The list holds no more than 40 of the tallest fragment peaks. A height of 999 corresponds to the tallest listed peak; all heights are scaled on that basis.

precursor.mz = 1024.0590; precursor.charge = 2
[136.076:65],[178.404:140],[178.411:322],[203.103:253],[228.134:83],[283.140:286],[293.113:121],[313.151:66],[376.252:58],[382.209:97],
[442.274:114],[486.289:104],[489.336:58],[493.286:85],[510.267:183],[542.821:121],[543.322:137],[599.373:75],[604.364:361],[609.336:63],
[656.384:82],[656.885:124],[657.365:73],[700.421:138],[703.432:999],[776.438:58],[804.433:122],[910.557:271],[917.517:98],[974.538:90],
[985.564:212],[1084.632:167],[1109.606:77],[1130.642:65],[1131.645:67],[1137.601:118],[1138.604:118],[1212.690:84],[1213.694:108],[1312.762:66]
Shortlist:
* [+304.2071]-AIDVPGQVQVYELQPS (confidence 99%)
Chemical formula: C86[13C]7H148N20[15N]2O29 | Explained intensity: 52% | Bonds covered: 8 of 15 | Source protein: BAG family molecular chaperone regulator 3 (BAG3, O95817) | Location: 498-513 | Taxon: Homo sapiens | Specificity: one end was not made by the enzyme | Order not shown by the fragments: P5-Q7, V10-Q14, P15-S16
What each peak is: Y immonium 136.076, y2 203.103, PGQ internal 283.140, y3-H2O 313.151, b1 376.252, VPGQ internal 382.209, b2 489.336, PGQVQ internal 510.267, b3 604.364, PGQVQV internal 609.336, b4 703.432, b7 985.564, b8 1084.632, b9 1212.690, b9 13C 1213.694

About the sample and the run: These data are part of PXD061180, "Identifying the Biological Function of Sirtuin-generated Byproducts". The biological material was derived from Homo sapiens. The study asks whether O-acetyl-ADP-ribose, a byproduct of sirtuin deacetylation, and related metabolites bind proteins. HCT116 cell lysates were treated with water or each metabolite, heated over a temperature gradient, and the soluble proteome was quantified in one TMTpro multiplex using a proteome integral solubility (PISA) assay. The runs are basic reversed-phase fractions of that single multiplex. Cleaved with trypsin. The spectra come from Orbitrap Fusion Lumos, and fragmentation was by HCD.